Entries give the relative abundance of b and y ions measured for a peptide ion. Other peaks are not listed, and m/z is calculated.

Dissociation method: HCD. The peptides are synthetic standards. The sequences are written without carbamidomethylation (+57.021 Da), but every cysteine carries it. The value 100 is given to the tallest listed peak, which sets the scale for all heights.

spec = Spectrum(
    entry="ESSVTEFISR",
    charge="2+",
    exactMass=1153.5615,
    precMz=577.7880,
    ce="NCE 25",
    peakList=[(175.119,5,"y1"),(217.082,6,"b2"),(262.151,20,"y2"),(304.114,6,"b3"),(375.235,13,"y3"),(376.701,4,"y6^2"),(403.182,4,"b4"),(426.235,3,"y7^2"),(469.751,1,"y8^2"),(504.230,1,"b5"),(513.267,2,"y9^2"),(522.303,30,"y4"),(651.346,45,"y5"),(752.394,100,"y6"),(780.341,1,"b7"),(851.462,24,"y7"),(938.494,22,"y8"),(1025.526,4,"y9")]
)

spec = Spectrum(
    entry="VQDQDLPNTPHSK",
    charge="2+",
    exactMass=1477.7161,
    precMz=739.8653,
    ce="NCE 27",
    peakList=[(147.113,2,"y1"),(228.134,36,"b2"),(234.145,6,"y2"),(343.161,12,"b3"),(371.204,3,"y3"),(390.704,1,"y7^2"),(447.246,1,"y8^2"),(468.257,29,"y4"),(471.220,5,"b4"),(568.788,2,"y10^2"),(569.304,6,"y5"),(586.247,13,"b5"),(626.302,9,"y11^2"),(683.347,4,"y6"),(690.331,10,"y12^2"),(699.331,15,"b6"),(780.400,100,"y7"),(796.384,1,"b7"),(893.484,20,"y8"),(1008.511,19,"y9"),(1011.474,4,"b9"),(1136.569,9,"y10"),(1245.586,3,"b11"),(1251.596,47,"y11"),(1332.618,1,"b12")]
)

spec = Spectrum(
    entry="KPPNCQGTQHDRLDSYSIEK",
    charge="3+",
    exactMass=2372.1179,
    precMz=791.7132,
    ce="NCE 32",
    peakList=[(147.113,44,"y1"),(226.155,23,"b2"),(276.155,45,"y2"),(555.793,22,"y9^2"),(726.367,19,"y6"),(782.361,16,"b7"),(824.386,12,"b14^2"),(867.902,13,"b15^2"),(949.434,15,"b16^2"),(968.945,15,"y16^2"),(992.950,39,"b17^2"),(1049.492,21,"b18^2"),(1074.492,100,"y18^2"),(1114.013,20,"b19^2"),(1123.019,30,"y19^2")]
)

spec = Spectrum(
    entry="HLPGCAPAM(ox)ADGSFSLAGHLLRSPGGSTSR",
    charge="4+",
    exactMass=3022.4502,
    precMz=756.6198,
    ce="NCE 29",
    peakList=[(175.119,3,"y1"),(251.150,100,"b2"),(283.131,2,"b5^2"),(318.650,6,"b6^2"),(367.176,15,"b7^2"),(402.695,17,"b8^2"),(405.224,1,"b4"),(423.234,1,"y12^3"),(442.241,2,"y13^3"),(452.733,2,"y9^2"),(465.920,2,"y14^3"),(476.212,19,"b9^2"),(503.615,2,"y15^3"),(509.275,4,"y10^2"),(511.731,6,"b10^2"),(532.625,4,"y16^3"),(565.255,9,"b5"),(565.817,3,"y11^2"),(569.244,2,"b11^2"),(581.648,7,"y17^3"),(597.755,4,"b12^2"),(610.659,3,"y18^3"),(629.666,6,"y19^3"),(634.347,6,"y12^2"),(636.292,58,"b6"),(641.271,4,"b13^2"),(661.326,3,"y7"),(662.858,29,"y13^2"),(668.008,5,"y20^3"),(691.687,4,"y21^3"),(698.376,34,"y14^2"),(714.805,1,"b14^2"),(733.345,2,"b7"),(740.699,3,"y22^3"),(748.358,4,"y8"),(754.918,20,"y15^2"),(758.321,2,"b15^2"),(764.378,2,"y23^3"),(796.729,29,"y24^3"),(798.434,45,"y16^2"),(804.382,24,"b8"),(820.408,6,"y25^3"),(820.735,5,"b24^3"),(871.968,31,"y17^2"),(873.752,1,"y26^3"),(892.759,1,"y27^3"),(915.484,15,"y18^2"),(921.443,2,"b28^3"),(925.110,66,"y28^3"),(943.995,41,"y19^2"),(951.418,7,"b9"),(962.804,1,"y29^3"),(1001.509,28,"y20^2"),(1022.455,3,"b10"),(1037.027,27,"y21^2"),(1110.545,7,"y22^2"),(1146.063,3,"y23^2"),(1194.590,11,"y24^2"),(1230.108,1,"y25^2"),(1230.599,2,"b24^2"),(1281.535,2,"b13")]
)

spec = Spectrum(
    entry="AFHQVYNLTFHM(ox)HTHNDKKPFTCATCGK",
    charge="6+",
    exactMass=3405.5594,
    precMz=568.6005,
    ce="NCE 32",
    peakList=[(147.113,49,"y1"),(204.134,50,"y2"),(219.113,29,"b2"),(356.172,43,"b3"),(364.165,62,"y3"),(465.213,35,"y4"),(484.230,78,"b4"),(487.248,5,"b8^2"),(521.228,35,"y9^2"),(536.250,33,"y5"),(537.772,9,"b9^2"),(548.258,10,"b13^3"),(583.299,100,"b5"),(585.276,24,"y10^2"),(611.306,11,"b10^2"),(634.630,12,"y16^3"),(649.323,30,"y11^2"),(696.280,35,"y6"),(706.837,10,"y12^2"),(729.328,29,"y18^3"),(746.362,27,"b6"),(753.353,15,"b12^2"),(763.858,18,"y13^2"),(778.351,26,"y19^3"),(797.328,23,"y7"),(812.033,15,"y20^3"),(832.388,21,"y14^2"),(860.405,14,"b7"),(944.396,12,"y8"),(1041.449,41,"y9")]
)

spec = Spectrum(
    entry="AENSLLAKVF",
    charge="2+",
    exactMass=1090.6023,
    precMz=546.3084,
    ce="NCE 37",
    peakList=[(166.086,64,"y1"),(201.087,100,"b2"),(265.155,27,"y2"),(289.189,1,"y5^2"),(315.130,19,"b3"),(393.250,51,"y3"),(402.162,19,"b4"),(446.269,1,"y8^2"),(464.287,46,"y4"),(515.246,9,"b5"),(577.371,37,"y5"),(628.330,8,"b6"),(690.455,12,"y6"),(699.367,4,"b7"),(777.487,7,"y7"),(827.462,1,"b8"),(891.530,9,"y8"),(926.531,9,"b9")]
)

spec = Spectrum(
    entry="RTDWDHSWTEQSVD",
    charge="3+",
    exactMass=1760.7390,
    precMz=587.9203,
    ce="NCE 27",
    peakList=[(134.045,42,"y1"),(233.113,32,"y2"),(320.145,4,"y3"),(373.183,12,"b3"),(406.178,5,"b6^2"),(449.694,9,"b7^2"),(542.733,16,"b8^2"),(559.262,11,"b4"),(593.257,44,"b9^2"),(657.779,95,"b10^2"),(674.289,10,"b5"),(721.808,85,"b11^2"),(765.324,100,"b12^2"),(811.348,11,"b6"),(898.380,8,"b7"),(1084.459,8,"b8"),(1314.550,5,"b10")]
)

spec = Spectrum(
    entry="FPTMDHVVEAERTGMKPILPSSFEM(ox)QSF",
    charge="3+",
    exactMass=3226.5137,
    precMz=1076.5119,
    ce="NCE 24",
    peakList=[(346.176,1,"b3"),(528.212,2,"y4"),(592.244,2,"b5"),(706.835,1,"b12^2"),(729.302,1,"b6"),(828.371,2,"b7"),(915.437,6,"b16^2"),(927.439,1,"b8"),(1020.506,5,"b18^2"),(1075.440,6,"y9"),(1077.048,100,"b19^2"),(1086.527,1,"y19^2"),(1200.582,2,"y21^2"),(1212.606,2,"b22^2"),(1250.117,2,"y22^2"),(1318.646,3,"y23^2"),(1350.662,5,"b24^2"),(1376.159,1,"y24^2"),(1398.661,2,"y12"),(1424.179,2,"b25^2"),(1492.203,3,"y26^2"),(1714.818,1,"y15")]
)

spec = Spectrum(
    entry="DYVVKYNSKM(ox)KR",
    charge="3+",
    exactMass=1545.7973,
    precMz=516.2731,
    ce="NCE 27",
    peakList=[(175.119,6,"y1"),(279.098,42,"b2"),(289.676,1,"y4^2"),(303.214,1,"y2"),(333.192,1,"y5^2"),(378.166,15,"b3"),(390.213,1,"y6^2"),(450.249,5,"y3"),(471.745,11,"y7^2"),(477.234,2,"b4"),(535.792,36,"y8^2"),(578.344,2,"y4"),(585.327,88,"y9^2"),(634.861,100,"y10^2"),(665.376,2,"y5"),(686.850,3,"b11^2"),(716.392,2,"y11^2"),(779.419,2,"y6"),(942.483,3,"y7"),(1070.578,1,"y8")]
)

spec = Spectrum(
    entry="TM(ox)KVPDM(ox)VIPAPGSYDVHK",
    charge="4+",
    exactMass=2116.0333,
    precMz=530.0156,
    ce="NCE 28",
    peakList=[(147.113,16,"y1"),(249.090,6,"b2"),(284.172,4,"y2"),(383.240,5,"y3"),(418.188,15,"b7^2"),(451.722,100,"y8^2"),(467.722,43,"b8^2"),(476.254,6,"b4"),(498.267,10,"y4"),(524.264,68,"b9^2"),(535.767,30,"y10^2"),(572.791,8,"b10^2"),(573.307,6,"b5"),(592.309,11,"y11^2"),(608.309,27,"b11^2"),(623.657,4,"y17^3"),(661.330,11,"y5"),(685.346,7,"b13^2"),(688.333,6,"b6"),(748.362,12,"y6"),(805.384,35,"y7"),(902.437,32,"y8"),(934.437,13,"b8"),(1047.521,11,"b9"),(1070.526,5,"y10")]
)

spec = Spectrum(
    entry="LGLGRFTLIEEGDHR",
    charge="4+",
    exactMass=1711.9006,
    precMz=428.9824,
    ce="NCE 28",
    peakList=[(156.593,10,"y2^2"),(171.113,28,"b2"),(175.119,19,"y1"),(242.617,11,"y4^2"),(307.138,6,"y5^2"),(312.178,75,"y2"),(371.659,17,"y6^2"),(373.221,13,"b7^2"),(427.205,4,"y3"),(428.201,21,"y7^2"),(477.244,10,"y12^3"),(484.226,49,"y4"),(514.939,15,"y13^3"),(533.946,56,"y14^3"),(613.269,62,"y5"),(644.388,4,"b6"),(715.363,17,"y12^2"),(742.311,92,"y6"),(745.436,100,"b7"),(855.396,20,"y7"),(858.520,32,"b8")]
)

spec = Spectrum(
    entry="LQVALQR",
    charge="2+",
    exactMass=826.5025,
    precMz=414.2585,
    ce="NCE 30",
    peakList=[(175.119,11,"y1"),(242.150,36,"b2"),(244.153,1,"y4^2"),(303.178,7,"y2"),(341.218,3,"b3"),(357.716,1,"y6^2"),(412.255,1,"b4"),(416.262,10,"y3"),(487.299,40,"y4"),(586.367,100,"y5"),(714.426,11,"y6")]
)